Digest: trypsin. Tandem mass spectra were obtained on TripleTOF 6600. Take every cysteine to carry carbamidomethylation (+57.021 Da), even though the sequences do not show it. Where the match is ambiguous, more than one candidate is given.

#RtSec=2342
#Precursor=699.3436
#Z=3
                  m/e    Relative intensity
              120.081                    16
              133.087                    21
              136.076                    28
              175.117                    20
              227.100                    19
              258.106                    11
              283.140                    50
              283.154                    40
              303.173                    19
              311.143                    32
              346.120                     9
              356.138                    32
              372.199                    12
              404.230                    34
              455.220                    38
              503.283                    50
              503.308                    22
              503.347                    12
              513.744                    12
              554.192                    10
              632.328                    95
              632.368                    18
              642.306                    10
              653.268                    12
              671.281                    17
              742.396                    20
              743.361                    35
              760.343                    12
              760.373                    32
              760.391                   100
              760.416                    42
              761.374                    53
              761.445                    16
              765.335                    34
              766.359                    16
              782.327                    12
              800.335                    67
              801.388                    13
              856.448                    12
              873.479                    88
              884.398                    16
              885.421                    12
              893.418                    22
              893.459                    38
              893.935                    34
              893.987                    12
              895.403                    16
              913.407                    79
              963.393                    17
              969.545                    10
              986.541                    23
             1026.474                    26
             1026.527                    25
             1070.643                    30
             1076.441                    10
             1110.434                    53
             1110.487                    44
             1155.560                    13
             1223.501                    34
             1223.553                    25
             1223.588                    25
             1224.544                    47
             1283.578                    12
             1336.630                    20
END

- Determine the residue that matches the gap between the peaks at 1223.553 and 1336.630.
  A difference of 113.077 is observed; it matches leucine or isoleucine (L/I), residue mass 113.084.

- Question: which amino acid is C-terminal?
  Arginine, written R.

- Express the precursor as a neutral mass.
  It comes to 2095.009 Da, via (m/z − 1.00728) × 3.

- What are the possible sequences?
  - FYPEEVSEELIQEVTQR	high

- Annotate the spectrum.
  y1 at 175.12; y2 at 303.17; y3 at 404.23; y5 at 632.33; y6 at 760.39; y7 at 873.48; y15^2+ at 893.46; b2 at 311.14; b6 at 765.34; b10 at 1223.55; b11 at 1336.63; y6-H2O at 742.40; y6-NH3 at 743.36; y7-NH3 at 856.45; y8-NH3 at 969.55; b8-H2O at 963.39; a2 at 283.14; immonium F at 120.08; immonium Y at 136.08

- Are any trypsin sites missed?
  None were missed.